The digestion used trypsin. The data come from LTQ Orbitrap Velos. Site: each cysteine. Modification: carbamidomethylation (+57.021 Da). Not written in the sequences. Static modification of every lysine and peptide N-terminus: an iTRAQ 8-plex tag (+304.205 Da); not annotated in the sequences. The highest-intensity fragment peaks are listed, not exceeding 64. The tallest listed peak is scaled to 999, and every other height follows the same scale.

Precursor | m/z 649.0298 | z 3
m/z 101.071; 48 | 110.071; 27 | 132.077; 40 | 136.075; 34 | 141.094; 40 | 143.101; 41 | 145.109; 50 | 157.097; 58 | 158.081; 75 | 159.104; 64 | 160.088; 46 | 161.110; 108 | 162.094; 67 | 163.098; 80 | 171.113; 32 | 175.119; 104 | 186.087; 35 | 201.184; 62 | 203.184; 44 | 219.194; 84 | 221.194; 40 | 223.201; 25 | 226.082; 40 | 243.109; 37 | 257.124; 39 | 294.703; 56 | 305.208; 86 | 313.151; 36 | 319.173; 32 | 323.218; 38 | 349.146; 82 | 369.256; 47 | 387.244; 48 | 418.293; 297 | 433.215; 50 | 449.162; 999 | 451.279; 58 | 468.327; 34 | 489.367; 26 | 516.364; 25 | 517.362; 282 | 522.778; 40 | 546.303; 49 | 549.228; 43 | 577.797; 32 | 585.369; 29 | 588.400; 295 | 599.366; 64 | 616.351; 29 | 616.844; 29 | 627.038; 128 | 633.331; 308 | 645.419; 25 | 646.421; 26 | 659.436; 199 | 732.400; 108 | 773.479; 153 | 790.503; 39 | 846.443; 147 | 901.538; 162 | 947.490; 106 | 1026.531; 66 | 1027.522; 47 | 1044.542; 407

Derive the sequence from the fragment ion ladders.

The neutral mass is 1944.068 Da for the 3+ precursor at m/z 649.0298.

From a start of water plus a proton (19.018), the y ions read from the C-terminal end:
y1 175.119: +156.101 = R
y3 319.173: +144.054 = possibly G + S (order not shown)
y4 433.215: +114.042 = N
y5 546.303: +113.088 = L/I
y6 633.331: +87.028 = S
y7 732.400: +99.069 = V
y8 846.443: +114.043 = N
y9 947.490: +101.047 = T
y10 1044.542: +97.052 = P
The whole peptide (MH+) lies 900.53 above the last y ion, matching a stretch that the mass alone does not identify

The b-ion series, read from the N-terminus, with a start of 1.007 (one proton):
b1 418.293: +417.286 = L/I with the terminal +304.21
b2 517.362: +99.069 = V
b3 588.400: +71.038 = A
b4 659.436: +71.036 = A
b5 773.479: +114.043 = N
b6 901.538: +128.059 = Q

Result: LVAANQPTNVSLN[144.054 Da]R, incomplete where a mass is shown. L stands for leucine or isoleucine, which have the same mass.

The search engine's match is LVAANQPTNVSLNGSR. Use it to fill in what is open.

- GS: calculated 144.053, observed 144.054
The whole peptide comes to 1944.070 Da, against 1944.068 measured.

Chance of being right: 0.99
Assignments:
ion	m/z
Q immonium	101.071
y3(2+)	160.088
int(VA)	171.113
y1	175.119
int(AN)	186.087
int(NQ)	243.109
int(AAN)	257.124
int(PTN)	313.151
y3	319.173
b1	418.293
y4	433.215
a2	489.367
b2	517.362
y10(2+)	522.778
y5	546.303
y11-H2O(2+)	577.797
b3	588.400
y6	633.331
b4	659.436
y7	732.400
b5	773.479
y8	846.443
b6	901.538
y9	947.490
y10-H2O	1026.531
y10-NH3	1027.522
y10	1044.542